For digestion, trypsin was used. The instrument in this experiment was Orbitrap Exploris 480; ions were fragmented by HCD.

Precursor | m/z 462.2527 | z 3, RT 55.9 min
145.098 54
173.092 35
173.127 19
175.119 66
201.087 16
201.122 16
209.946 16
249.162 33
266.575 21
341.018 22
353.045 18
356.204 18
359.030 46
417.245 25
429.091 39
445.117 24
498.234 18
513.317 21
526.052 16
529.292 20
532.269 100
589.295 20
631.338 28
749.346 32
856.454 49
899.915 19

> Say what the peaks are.
mz,ion
532.269,y4
175.119,y1
145.098,a2
856.454,y8
173.092,b2
631.338,y5
417.245,y3
529.292,b5

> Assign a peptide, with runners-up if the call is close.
{"TALKDPGAVDLER": "99%"}

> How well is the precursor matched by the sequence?
Taking 462.2525 as the calculated m/z, the error equals +0.3 ppm.

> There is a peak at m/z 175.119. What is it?
m/z 175.119 is y1: the last residue (R), charge 1+.